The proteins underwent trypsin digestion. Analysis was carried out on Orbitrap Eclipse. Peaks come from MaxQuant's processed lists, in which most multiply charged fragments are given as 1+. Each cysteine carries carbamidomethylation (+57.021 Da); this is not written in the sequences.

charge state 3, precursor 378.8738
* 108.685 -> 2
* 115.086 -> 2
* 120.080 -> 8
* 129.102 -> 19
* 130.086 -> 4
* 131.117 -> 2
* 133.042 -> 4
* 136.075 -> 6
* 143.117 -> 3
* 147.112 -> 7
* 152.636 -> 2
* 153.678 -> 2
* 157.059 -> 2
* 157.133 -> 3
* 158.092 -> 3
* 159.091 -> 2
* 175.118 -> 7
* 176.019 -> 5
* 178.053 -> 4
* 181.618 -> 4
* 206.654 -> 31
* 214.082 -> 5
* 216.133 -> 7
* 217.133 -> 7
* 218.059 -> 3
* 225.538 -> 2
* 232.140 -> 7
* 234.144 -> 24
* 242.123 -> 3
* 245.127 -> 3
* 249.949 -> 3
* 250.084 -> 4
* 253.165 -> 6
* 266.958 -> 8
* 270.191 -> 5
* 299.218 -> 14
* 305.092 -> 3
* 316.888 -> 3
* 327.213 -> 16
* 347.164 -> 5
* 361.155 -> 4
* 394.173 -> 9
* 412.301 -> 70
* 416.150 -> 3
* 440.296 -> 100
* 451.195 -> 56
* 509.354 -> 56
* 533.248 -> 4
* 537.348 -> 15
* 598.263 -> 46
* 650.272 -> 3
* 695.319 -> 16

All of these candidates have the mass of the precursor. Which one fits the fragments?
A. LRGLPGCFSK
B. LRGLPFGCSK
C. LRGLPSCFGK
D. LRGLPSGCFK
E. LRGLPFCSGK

B, peptide LRGLPFGCSK. Counting the matched b and y ions gives 8 for A, 10 for B, 7 for C, 7 for D and 8 for E.

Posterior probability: 0.99
Fragment annotation: y1 at 147.11 | y2 at 234.14 | y3 at 394.17 | y4 at 451.20 | y5 at 598.26 | y6 at 695.32 | b2 at 270.19 | b3 at 327.21 | b4 at 440.30 | b5 at 537.35 | y1-H2O at 129.10 | y1-NH3 at 130.09 | y2-H2O at 216.13 | b2-NH3 at 253.17 | a3 at 299.22 | a4 at 412.30 | a5 at 509.35 | int PF-CO at 217.13 | int GC at 218.06 | int PF at 245.13 | int GCS at 305.09 | immonium F at 120.08 | immonium C(cam) at 133.04